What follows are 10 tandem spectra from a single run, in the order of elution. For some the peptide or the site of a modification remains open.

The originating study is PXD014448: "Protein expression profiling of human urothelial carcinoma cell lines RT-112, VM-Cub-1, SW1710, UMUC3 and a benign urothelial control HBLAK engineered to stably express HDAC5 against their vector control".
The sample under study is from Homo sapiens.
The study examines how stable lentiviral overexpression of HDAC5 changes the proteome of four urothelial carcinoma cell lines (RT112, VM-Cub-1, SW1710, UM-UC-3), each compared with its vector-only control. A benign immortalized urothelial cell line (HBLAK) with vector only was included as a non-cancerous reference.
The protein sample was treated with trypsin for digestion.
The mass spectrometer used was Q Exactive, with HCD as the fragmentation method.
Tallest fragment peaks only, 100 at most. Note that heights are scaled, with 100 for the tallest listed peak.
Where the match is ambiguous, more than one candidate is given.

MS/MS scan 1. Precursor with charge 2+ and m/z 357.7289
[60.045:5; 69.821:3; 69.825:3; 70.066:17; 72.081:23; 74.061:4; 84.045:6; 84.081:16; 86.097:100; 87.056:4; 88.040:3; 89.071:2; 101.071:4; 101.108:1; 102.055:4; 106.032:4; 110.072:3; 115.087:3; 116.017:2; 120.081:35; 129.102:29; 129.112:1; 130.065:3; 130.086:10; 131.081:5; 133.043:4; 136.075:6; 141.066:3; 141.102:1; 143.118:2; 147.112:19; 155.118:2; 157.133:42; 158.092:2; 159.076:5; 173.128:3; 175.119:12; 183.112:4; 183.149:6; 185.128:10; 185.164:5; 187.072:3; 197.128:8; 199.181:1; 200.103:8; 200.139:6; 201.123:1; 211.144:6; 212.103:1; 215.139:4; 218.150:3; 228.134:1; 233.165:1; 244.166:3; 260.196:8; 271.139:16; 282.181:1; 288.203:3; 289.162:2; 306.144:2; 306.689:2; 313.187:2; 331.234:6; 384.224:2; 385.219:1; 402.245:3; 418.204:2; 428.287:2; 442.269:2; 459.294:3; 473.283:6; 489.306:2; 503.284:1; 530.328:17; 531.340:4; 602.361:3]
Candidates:
#1 [Carbamidomethyl]-AAALLAK | about even
#2 ALAQALK | less likely
The evidence is split between these peptides.
Annotated peaks (top candidate): {"84.08": "imm(K-NH3)", "86.10": "imm(L/I)", "101.07": "a1", "101.11": "imm(K)", "129.10": "y1-H2O", "130.09": "y1-NH3", "147.11": "y1", "200.10": "b2", "200.14": "y2-H2O", "201.12": "y2-NH3", "218.15": "y2", "271.14": "b3", "331.23": "y3", "384.22": "b4"}

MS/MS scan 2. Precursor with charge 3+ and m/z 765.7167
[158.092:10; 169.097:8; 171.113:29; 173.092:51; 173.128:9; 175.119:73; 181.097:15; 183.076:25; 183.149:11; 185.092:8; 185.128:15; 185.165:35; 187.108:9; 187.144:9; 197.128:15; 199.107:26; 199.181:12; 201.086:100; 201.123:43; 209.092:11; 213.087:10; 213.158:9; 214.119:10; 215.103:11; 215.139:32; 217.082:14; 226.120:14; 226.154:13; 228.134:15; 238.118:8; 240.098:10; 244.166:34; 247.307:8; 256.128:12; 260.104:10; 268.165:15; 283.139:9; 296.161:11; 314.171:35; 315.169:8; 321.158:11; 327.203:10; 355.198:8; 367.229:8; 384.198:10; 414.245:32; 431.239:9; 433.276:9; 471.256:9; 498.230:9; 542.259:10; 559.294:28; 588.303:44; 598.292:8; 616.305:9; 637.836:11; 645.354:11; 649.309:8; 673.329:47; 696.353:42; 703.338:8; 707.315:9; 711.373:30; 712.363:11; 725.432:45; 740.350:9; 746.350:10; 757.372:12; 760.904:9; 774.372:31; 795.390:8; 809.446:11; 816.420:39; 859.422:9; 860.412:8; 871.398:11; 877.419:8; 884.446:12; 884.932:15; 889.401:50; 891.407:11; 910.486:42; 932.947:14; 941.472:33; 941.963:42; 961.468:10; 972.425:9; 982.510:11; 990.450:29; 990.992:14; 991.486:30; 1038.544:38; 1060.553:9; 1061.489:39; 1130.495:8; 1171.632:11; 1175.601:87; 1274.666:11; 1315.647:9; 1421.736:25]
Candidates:
#1 EAIVN[Deamidated]SC[Carbamidomethyl]VFVHQTLHQANAR | more likely than not
#2 EAIVNSC[Carbamidomethyl]VFVHQTLHQANAR as its M+1 isotope | less likely
A deamidated peptide is hard to tell from a heavier isotope of the unmodified one.
Source protein: Cytoplasmic dynein 1 heavy chain 1 (DYNC1H1, Q14204) | Protein positions: 3141-3160 | Protein's organism: Homo sapiens
Annotated peaks (top candidate): {"158.09": "y1-NH3", "173.09": "a2", "175.12": "y1", "183.08": "b2-H2O", "185.13": "int AI", "185.17": "int IV-CO", "187.11": "int VN[Deamidated]-CO", "187.14": "int TL-CO", "197.13": "int TL-H2O", "201.09": "b2", "213.16": "int IV", "215.10": "int VN[Deamidated]", "215.14": "int TL", "260.10": "int C[Carbamidomethyl]V", "296.16": "b3-H2O", "314.17": "b3", "431.24": "y4", "559.29": "y5", "588.30": "y10^2", "637.84": "y11^2", "696.35": "y6", "711.37": "y12^2", "760.90": "y13^2", "809.45": "y7", "860.41": "b15-NH3^2", "884.45": "y15^2", "910.49": "y8", "932.95": "b16^2", "941.96": "y16^2", "991.49": "y17^2", "1038.54": "y9", "1175.60": "y10", "1274.67": "y11", "1421.74": "y12"}

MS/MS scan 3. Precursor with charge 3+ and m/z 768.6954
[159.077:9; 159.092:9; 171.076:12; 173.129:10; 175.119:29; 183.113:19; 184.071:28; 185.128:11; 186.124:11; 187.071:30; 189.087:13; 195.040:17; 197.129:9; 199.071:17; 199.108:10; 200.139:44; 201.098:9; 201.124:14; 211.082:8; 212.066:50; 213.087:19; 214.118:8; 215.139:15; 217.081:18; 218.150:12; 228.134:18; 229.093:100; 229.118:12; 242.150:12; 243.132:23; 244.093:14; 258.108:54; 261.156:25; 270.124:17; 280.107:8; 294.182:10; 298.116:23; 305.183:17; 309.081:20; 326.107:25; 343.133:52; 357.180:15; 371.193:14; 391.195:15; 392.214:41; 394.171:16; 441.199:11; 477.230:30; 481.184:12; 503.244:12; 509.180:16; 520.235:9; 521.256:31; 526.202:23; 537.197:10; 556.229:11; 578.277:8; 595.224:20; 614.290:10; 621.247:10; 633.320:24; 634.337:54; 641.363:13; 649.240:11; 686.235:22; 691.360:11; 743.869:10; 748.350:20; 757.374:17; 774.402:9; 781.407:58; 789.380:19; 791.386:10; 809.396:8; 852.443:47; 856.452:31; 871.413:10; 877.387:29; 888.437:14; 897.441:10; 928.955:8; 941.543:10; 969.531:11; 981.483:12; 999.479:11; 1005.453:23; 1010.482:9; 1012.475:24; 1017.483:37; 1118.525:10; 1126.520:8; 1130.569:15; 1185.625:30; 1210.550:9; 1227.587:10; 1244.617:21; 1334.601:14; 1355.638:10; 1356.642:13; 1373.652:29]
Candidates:
#1 NNNIDAAIENIENM[Carbamidomethyl]LTSENK | less likely
#2 NNNIDAAIE[Carbamidomethyl]NIENMLTSENK | less likely
#3 NNNID[Carbamidomethyl]AAIENIENMLTSENK | less likely
Same sequence; the site is what is uncertain.
Annotated peaks (top candidate): {"201.10": "a2", "211.08": "b2-H2O", "212.07": "b2-NH3", "229.09": "b2", "261.16": "y2", "326.11": "b3-NH3", "343.13": "b3", "477.23": "y4", "578.28": "y5", "691.36": "y6", "981.48": "y17^2"}

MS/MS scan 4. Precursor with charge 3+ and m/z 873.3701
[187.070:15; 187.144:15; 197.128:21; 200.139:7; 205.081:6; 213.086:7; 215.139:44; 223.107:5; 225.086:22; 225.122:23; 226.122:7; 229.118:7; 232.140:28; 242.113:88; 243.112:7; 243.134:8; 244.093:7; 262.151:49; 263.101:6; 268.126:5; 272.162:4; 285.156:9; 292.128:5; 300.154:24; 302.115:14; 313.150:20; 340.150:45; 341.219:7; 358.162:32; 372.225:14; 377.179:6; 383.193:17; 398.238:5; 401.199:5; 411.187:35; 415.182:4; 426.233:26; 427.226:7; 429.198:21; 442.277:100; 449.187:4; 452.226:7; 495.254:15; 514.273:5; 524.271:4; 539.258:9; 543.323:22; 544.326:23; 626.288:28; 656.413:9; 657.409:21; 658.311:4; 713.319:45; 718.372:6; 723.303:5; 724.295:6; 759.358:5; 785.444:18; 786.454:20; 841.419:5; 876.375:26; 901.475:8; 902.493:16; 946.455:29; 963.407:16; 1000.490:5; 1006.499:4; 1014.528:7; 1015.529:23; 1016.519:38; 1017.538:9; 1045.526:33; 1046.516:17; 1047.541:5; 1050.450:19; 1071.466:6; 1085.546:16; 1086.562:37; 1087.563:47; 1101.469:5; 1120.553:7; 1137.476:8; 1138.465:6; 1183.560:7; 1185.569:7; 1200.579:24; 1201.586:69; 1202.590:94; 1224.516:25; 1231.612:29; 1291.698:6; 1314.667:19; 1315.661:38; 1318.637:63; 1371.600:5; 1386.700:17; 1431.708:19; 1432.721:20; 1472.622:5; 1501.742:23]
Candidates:
#1 GSFDATGSGFSMTFSSSSYSSSGYGR as its M+1 isotope | highly likely
PTMs: none | Formula: C111H157N29O43S | Backbone bonds with an ion: 14 of 25 | Source protein: Plectin (PLEC, Q15149) | Protein positions: 4641-4666 | Protein's organism: Homo sapiens | Order not fixed by the main ion series: G1-F3, D4-S8, G9-M12, G23-Y24, G25-R26
Annotated peaks: {"232.14": "y2", "292.13": "b3", "452.23": "y4", "539.26": "y5", "626.29": "y6", "713.32": "y7", "723.30": "b8", "876.38": "y8", "963.41": "y9", "1050.45": "y10", "1137.48": "y11", "1224.52": "y12", "1371.60": "y13", "1472.62": "y14"}

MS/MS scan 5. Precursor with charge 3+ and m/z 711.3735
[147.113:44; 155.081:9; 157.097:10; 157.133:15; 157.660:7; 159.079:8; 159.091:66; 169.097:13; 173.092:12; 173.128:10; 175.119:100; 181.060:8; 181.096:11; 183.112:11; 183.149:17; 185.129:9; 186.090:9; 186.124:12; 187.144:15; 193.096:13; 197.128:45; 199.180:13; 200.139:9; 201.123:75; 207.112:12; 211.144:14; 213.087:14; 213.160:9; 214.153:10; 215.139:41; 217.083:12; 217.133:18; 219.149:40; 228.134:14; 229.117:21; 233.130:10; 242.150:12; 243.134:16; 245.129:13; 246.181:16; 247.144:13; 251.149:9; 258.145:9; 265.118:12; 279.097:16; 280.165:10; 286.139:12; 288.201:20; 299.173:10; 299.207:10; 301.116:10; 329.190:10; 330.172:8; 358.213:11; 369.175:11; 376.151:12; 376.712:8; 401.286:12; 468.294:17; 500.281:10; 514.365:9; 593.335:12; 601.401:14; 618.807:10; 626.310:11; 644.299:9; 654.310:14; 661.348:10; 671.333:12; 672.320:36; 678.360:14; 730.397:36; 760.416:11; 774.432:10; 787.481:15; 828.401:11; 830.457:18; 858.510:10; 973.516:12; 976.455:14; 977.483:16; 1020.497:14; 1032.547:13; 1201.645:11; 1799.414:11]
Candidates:
#1 [Carbamidomethyl]-KLEENPYDLDAWSILIR | more likely than not
#2 K[Carbamidomethyl]LEENPYDLDAWSILIR | less likely
Same sequence; the site is what is uncertain.
Source protein: Cleavage stimulation factor subunit 3 (CSTF3, Q12996) | Protein positions: 24-40 | Protein's organism: Homo sapiens
Annotated peaks (top candidate): {"159.09": "imm(W)", "175.12": "y1", "186.12": "b1", "288.20": "y2", "299.21": "b2", "376.15": "int PYD", "401.29": "y3", "500.28": "int WSIL", "514.37": "y4", "601.40": "y5", "654.31": "b5-NH3", "671.33": "b5", "787.48": "y6", "858.51": "y7", "1201.65": "y10"}

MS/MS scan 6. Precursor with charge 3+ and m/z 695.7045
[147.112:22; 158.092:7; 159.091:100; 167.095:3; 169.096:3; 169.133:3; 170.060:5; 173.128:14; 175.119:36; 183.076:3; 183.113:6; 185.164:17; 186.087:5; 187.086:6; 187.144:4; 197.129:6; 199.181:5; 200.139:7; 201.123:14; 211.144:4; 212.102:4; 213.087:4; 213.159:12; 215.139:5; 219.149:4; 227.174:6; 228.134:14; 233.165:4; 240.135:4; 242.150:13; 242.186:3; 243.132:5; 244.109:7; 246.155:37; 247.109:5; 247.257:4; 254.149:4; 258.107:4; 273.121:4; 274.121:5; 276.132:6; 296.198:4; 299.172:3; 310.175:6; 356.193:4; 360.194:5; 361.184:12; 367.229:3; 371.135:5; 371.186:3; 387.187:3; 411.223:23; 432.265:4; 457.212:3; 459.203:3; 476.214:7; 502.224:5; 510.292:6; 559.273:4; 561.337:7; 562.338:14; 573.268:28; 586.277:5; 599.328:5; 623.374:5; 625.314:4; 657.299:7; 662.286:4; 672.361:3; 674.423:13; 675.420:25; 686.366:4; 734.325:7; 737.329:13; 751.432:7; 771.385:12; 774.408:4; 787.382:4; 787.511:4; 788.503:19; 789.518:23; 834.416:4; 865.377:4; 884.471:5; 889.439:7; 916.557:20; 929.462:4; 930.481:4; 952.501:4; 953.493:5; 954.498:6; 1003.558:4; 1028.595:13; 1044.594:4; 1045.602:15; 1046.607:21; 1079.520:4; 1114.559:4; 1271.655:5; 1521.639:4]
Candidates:
#1 QYIN[Ammonia-loss]AIKDYELQLVTYK | less likely
Annotated peaks: {"147.11": "y1", "274.12": "b2-H2O", "310.18": "y2", "411.22": "y3", "502.22": "b4", "510.29": "y4", "573.27": "b5", "623.37": "y5", "751.43": "y6", "929.46": "b8", "1271.66": "y10"}

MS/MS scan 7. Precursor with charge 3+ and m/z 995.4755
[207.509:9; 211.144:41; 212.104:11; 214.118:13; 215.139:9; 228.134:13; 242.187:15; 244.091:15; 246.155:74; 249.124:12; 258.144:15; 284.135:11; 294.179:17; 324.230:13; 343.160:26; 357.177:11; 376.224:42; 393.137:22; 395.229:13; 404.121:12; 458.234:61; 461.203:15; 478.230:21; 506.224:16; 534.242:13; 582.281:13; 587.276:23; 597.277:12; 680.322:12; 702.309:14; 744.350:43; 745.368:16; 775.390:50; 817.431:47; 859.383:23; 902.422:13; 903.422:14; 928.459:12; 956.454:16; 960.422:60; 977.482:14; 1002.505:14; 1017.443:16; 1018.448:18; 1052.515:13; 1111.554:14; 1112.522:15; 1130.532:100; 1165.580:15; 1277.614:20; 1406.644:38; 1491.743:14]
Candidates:
#1 LKIYNC[Carbamidomethyl]ELENVAEFEGLTDFSDTFK as its M+2 isotope | highly likely
PTMs: carbamidomethylation on C6 | Formula: C134H200N30O45S | Backbone bonds with an ion: 11 of 24 | Source protein: Myoferlin (MYOF, Q9NZM1) | Protein positions: 1478-1502 | Protein's organism: Homo sapiens | Order not fixed by the main ion series: L1-K2, I3-E9, V11-E13, F14-E15, G16-L17, S21-D22, F24-K25
Annotated peaks: {"242.19": "b2", "294.18": "y2", "343.16": "int ENV", "357.18": "int LEN", "395.23": "y3", "404.12": "int NC[Carbamidomethyl]E", "582.28": "b9^2", "597.28": "y5", "680.32": "b11-NH3^2", "744.35": "y6", "775.39": "b6-NH3", "859.38": "y7", "903.42": "b7-H2O", "960.42": "y8", "1112.52": "y10-H2O", "1130.53": "y10", "1277.61": "b10", "1406.64": "y12"}

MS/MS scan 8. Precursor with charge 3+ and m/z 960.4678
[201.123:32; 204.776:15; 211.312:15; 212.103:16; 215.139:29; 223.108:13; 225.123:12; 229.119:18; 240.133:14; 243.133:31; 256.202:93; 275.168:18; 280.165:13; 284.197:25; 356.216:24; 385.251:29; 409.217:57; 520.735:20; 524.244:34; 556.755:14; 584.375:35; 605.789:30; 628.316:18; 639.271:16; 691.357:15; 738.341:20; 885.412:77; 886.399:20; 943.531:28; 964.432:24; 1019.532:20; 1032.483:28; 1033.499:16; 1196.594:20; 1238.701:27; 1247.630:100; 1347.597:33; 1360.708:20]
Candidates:
#1 [Carbamidomethyl]-ILTAERDYLDLTASNNFFVDDYAR | more likely than not
Annotated peaks: {"201.12": "int LD-CO", "215.14": "int LT", "229.12": "int LD", "256.20": "a2", "284.20": "b2", "385.25": "b3", "409.22": "y3", "524.24": "y4", "639.27": "y5", "738.34": "y6", "885.41": "y7", "1019.53": "b8", "1032.48": "y8", "1247.63": "b10", "1347.60": "y11", "1360.71": "b11"}

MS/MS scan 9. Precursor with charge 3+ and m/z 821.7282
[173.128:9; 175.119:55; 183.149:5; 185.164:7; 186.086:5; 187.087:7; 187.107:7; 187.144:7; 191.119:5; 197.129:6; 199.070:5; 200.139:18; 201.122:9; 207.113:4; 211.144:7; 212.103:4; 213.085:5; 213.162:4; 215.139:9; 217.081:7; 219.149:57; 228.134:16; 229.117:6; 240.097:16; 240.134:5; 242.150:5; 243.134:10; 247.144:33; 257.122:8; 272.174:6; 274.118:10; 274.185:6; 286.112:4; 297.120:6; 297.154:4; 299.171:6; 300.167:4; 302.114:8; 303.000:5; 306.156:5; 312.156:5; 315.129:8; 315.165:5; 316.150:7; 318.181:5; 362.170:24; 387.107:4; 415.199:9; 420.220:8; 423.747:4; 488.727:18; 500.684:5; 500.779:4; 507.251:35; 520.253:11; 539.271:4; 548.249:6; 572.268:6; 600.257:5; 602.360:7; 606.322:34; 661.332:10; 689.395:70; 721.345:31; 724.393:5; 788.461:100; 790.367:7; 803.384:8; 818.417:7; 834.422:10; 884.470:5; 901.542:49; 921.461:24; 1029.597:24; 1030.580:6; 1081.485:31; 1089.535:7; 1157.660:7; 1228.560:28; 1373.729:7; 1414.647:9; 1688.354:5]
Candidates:
#1 VFASSDTINIWFC[Carbamidomethyl]SLDVSASSR as its M+1 isotope | almost certain
PTMs: carbamidomethylation on C13 | Formula: C108H164N28O36S | Backbone bonds with an ion: 12 of 21 | Source protein: DNA damage-binding protein 2 (DDB2, Q92466) | Protein positions: 193-214 | Protein's organism: Homo sapiens | Order not fixed by the main ion series: V1-F2, S4-I10, A19-S21
Annotated peaks: {"175.12": "y1", "219.15": "a2", "247.14": "b2", "300.17": "b3-H2O", "316.15": "int SLD", "318.18": "b3", "420.22": "y4", "507.25": "y5", "606.32": "y6", "721.35": "y7", "803.38": "b8-H2O", "834.42": "y8", "921.46": "y9", "1081.49": "y10", "1228.56": "y11", "1414.65": "y12"}

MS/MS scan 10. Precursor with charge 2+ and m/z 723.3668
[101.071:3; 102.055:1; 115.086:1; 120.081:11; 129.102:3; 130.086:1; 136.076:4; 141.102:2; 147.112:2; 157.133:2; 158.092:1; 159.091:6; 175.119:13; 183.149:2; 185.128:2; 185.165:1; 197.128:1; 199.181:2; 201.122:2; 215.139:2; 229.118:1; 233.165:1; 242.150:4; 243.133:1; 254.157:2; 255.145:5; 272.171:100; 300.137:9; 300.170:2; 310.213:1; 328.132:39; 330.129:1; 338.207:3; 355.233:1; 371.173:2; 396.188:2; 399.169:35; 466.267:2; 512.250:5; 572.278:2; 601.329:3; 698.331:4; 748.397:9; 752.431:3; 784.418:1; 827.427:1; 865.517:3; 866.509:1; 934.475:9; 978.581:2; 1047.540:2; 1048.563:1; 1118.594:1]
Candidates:
#1 C[Pyro-carbamidomethyl]AIALWFTLDPR | more likely than not
Annotated peaks: {"120.08": "imm(F)", "157.13": "int AI-CO", "158.09": "y1-NH3", "159.09": "imm(W)", "175.12": "y1", "185.13": "int AI", "197.13": "int TL-H2O", "201.12": "int LD-CO", "215.14": "int TL", "229.12": "int LD", "255.15": "y2-NH3", "272.17": "y2", "300.14": "a3", "300.17": "int LW", "328.13": "b3", "371.17": "a4", "399.17": "b4", "512.25": "b5", "601.33": "y5", "698.33": "b6", "748.40": "y6", "934.48": "y7", "1118.59": "y9"}